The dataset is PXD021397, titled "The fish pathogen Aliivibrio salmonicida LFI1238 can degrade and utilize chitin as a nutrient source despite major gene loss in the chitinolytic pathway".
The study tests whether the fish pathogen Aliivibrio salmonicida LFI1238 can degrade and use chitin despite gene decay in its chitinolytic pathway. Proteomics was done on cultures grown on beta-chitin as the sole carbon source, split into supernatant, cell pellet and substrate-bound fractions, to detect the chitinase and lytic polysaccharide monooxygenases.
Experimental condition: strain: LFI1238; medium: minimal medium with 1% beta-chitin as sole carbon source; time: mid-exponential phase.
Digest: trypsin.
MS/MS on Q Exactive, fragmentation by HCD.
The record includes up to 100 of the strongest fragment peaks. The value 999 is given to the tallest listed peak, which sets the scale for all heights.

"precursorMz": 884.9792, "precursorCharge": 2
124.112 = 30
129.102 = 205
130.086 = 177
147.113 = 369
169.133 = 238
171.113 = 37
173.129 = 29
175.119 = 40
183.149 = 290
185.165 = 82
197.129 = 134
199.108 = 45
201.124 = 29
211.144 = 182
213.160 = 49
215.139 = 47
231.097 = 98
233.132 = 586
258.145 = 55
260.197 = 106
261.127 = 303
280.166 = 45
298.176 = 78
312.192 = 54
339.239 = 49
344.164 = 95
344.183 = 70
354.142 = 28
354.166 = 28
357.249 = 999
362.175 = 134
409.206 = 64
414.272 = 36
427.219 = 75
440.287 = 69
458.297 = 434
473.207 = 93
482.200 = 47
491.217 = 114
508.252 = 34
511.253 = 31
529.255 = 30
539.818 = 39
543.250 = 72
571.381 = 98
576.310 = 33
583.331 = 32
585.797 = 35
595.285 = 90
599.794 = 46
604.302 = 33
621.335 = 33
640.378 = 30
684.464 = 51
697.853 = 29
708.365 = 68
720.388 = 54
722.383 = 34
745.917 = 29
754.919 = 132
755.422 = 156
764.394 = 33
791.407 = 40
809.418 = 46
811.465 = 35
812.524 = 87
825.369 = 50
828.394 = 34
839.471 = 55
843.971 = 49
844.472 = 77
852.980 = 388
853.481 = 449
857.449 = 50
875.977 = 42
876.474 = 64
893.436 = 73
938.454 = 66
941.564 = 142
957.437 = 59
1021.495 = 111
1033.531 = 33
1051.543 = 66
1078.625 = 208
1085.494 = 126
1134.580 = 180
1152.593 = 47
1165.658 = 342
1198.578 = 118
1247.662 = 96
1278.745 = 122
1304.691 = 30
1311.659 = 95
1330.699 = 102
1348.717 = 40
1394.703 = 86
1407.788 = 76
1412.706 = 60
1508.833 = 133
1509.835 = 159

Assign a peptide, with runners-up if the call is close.
1. M(+15.99)ITELSHEQIITPIK | near certain

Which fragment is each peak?
129.102  y1-H2O
130.086  y1-NH3
147.113  y1
171.113  internal-TP-CO
173.129  internal-LS-CO
183.149  internal-PI-CO
197.129  b2-CH4SO
199.108  internal-TP
201.124  internal-LS
211.144  internal-PI
215.139  internal-IT
231.097  internal-TE
233.132  a2
260.197  y2
261.127  b2
298.176  b3-CH4SO
312.192  internal-ITP
339.239  y3-H2O
344.164  b3-H2O
344.183  internal-ITE
354.142  internal-SHE
357.249  y3
362.175  b3
427.219  b4-CH4SO
440.287  y4-H2O
458.297  y4
473.207  b4-H2O
482.200  internal-SHEQ
491.217  b4
508.252  internal-HEQI
539.818  y9(2+)
543.250  b9(2+)
571.381  y5
576.310  a5
583.331  y10(2+)
599.794  b10(2+)
604.302  b5
684.464  y6
697.853  b12-H2O(2+)
745.917  y13-H2O(2+)
754.919  y13(2+)
755.422  y13(2+) iso1
764.394  b7-CH4SO
811.465  y14(2+)
812.524  y7
828.394  b7
852.980  p-CH4SO(2+)
853.481  p-CH4SO(2+) iso1
875.977  p-H2O(2+)
876.474  p-NH3(2+)
893.436  b8-CH4SO
941.564  y8
957.437  b8
1021.495  b9-CH4SO
1078.625  y9
1085.494  b9
1134.580  b10-CH4SO
1165.658  y10
1198.578  b10
1247.662  b11-CH4SO
1278.745  y11
1311.659  b11
1348.717  b12-CH4SO
1394.703  b12-H2O
1407.788  y12
1412.706  b12
1508.833  y13
1509.835  y13 iso1

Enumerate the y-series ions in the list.
y1, y2, y3, y4, y5, y6, y7, y8, y9, y10, y11, y12, y13 and y14.

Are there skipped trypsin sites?
No missed cleavages.

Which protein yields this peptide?
Bisucaberin biosynthesis protein C (bibC, B6EP94), residues 233 to 247.

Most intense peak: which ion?
m/z 357.249, ion y3, the last 3 residues (PIK), charge 1+.